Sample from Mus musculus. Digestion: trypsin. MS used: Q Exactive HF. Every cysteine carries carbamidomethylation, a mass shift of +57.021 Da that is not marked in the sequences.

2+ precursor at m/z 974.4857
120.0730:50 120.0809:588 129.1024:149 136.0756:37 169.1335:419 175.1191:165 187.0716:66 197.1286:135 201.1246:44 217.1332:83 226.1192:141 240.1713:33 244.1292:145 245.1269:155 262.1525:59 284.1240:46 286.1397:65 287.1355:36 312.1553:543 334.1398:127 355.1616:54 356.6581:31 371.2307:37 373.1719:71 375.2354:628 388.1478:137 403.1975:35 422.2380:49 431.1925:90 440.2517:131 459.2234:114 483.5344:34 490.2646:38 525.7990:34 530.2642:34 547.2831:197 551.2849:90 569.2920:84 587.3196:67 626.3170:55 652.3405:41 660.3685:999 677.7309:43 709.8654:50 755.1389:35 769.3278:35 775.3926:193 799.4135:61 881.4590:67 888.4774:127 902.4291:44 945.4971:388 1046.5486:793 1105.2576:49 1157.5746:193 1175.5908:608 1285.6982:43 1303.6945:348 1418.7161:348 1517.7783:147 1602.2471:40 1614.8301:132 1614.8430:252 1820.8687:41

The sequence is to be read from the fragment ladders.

Given a precursor m/z of 974.4857 and a charge of 2+, the neutral mass equals 1946.957 Da.

y ladder (C-terminus first), start = water + proton (19.018):
y1 175.1191: +156.1013 = R
y2 262.1525: +87.0334 = S
y3 375.2354: +113.0829 = L/I
y4 490.2646: +115.0292 = D
y5 547.2831: +57.0185 = G
y6 660.3685: +113.0854 = L/I
y7 775.3926: +115.0241 = D
y8 888.4774: +113.0848 = L/I
y9 945.4971: +57.0197 = G
y10 1046.5486: +101.0515 = T
y11 1175.5908: +129.0422 = E
y12 1303.6945: +128.1037 = K
y13 1418.7161: +115.0216 = D
y14 1517.7783: +99.0622 = V
y15 1614.8301: +97.0518 = P
Spacing between the final y ion and MH+: 333.13 = a gap that fits F + W, or M(+15.99) + W (order open)

b ions: N-terminus first, starting mass one proton (1.007):
b? 187.0716: +186.0643 = a gap that fits W, or A + D, or E + G (order open)
b? 334.1398: +147.0682 = F
b? 431.1925: +97.0527 = P
b? 530.2642: +99.0717 = V
b? 902.4291: +372.1649 = possibly W + W

These steps get as far as (186.0643 Da)FPVDKETGLDLGDLSR, leaving the gaps open. L = Leu or Ile.

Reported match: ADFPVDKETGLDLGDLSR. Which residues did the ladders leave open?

The gap of 186.0643 is AD, calculated 186.064.
The whole peptide comes to 1946.959 Da, against 1946.957 measured.

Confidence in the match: confident, 99%
Peak identities: 120.0809 [immonium F]; 169.1335 [internal PV-CO]; 175.1191 [y1]; 187.0716 [b2]; 197.1286 [internal PV]; 201.1246 [internal LS]; 244.1292 [internal DK]; 245.1269 [y2-NH3]; 262.1525 [y2]; 286.1397 [internal GLD]; 312.1553 [internal PVD]; 334.1398 [b3]; 355.1616 [internal DKE-H2O]; 373.1719 [internal DKE]; 375.2354 [y3]; 403.1975 [a4]; 431.1925 [b4]; 440.2517 [internal PVDK]; 459.2234 [internal DFPV]; 490.2646 [y4]; 530.2642 [b5]; 547.2831 [y5]; 569.2920 [internal PVDKE]; 652.3405 [y12^2]; 660.3685 [y6]; 709.8654 [y13^2]; 775.3926 [y7]; 799.4135 [y15-NH3^2]; 881.4590 [y16^2]; 888.4774 [y8]; 902.4291 [b8]; 945.4971 [y9]; 1046.5486 [y10]; 1157.5746 [y11-H2O]; 1175.5908 [y11]; 1303.6945 [y12]; 1418.7161 [y13]; 1517.7783 [y14]; 1614.8301 [y15]